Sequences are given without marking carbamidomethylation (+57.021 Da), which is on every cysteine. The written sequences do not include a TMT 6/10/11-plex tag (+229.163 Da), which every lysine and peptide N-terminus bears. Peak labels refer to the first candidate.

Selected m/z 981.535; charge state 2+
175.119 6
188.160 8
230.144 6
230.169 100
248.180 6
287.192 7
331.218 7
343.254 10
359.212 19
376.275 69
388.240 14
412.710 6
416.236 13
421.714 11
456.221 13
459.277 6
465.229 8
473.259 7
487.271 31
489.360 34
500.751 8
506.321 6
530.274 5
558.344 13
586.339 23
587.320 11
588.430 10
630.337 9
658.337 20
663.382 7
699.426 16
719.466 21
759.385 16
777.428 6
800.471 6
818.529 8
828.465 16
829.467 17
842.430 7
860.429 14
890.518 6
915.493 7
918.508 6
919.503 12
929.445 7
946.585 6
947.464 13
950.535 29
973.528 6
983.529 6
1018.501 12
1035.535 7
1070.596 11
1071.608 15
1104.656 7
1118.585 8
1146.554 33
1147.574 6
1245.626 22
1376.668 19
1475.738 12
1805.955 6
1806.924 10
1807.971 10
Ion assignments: 376.275 (y1); 663.382 (y4); 777.428 (y5); 890.518 (y6); 359.212 (b1); 487.271 (b2); 586.339 (b3); 699.426 (b4); 828.465 (b5); 1070.596 (y8-CH4SO); 1245.626 (y9-H2O); 331.218 (a1); 459.277 (a2); 558.344 (a3); 800.471 (a5); 230.169 (whole tag)
Interpretation: EQVLEPM(+15.99)LNGTEK
Assignment confidence: 99%
Monoisotopic mass: 1961.0545 Da; Explained intensity: 40%; Bonds covered: 9 of 12; Order not shown by the fragments: P6-M7, G10-E12

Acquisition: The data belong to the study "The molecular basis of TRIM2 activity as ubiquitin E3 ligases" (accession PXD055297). Species listed for the study: Homo sapiens and Mus musculus. Experimental condition: method: TMT isobaric labelling, high pH reversed-phase fractionation, nanoLC-MS/MS DDA; fraction: fraction 11. The proteins underwent trypsin digestion. The fragmentation method was HCD.